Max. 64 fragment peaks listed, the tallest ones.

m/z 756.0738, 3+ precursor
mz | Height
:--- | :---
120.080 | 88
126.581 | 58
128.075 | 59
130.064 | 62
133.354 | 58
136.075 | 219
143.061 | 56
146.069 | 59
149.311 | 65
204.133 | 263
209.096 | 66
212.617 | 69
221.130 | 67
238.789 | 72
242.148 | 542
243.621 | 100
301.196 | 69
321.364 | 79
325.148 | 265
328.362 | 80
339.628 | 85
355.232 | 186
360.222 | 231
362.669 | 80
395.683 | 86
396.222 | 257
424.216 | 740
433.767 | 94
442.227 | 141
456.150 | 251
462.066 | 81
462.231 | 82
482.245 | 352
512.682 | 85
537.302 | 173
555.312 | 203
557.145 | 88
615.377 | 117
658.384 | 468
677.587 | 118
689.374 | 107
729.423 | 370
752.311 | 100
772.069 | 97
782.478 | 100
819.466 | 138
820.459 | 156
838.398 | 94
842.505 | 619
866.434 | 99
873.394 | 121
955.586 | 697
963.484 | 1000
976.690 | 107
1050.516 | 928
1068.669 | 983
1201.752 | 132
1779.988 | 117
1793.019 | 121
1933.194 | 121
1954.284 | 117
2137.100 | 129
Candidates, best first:
- GAIIFSNIVTTVSPTYAQEVR [90%]
Molecular formula: C102H164N26O32; Theoretical neutral mass: 2265.2005 Da; Precursor mass error: -0.4 ppm; Cleavages seen: 5 of 20; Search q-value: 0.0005
Peak assignments:
120.080 imm F
136.075 imm Y
242.148 b3
355.232 b4
462.231 internal IFSN
482.245 y8^2
866.434 y7
963.484 y8
1050.516 y9

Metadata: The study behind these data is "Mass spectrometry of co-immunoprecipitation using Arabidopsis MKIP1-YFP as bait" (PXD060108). The sample analysed here came from Arabidopsis thaliana. Proteolysis: trypsin. Measurements were performed with Q Exactive as the instrument. Multiply charged fragments may be listed at their singly charged m/z, since the data were charge-deconvoluted.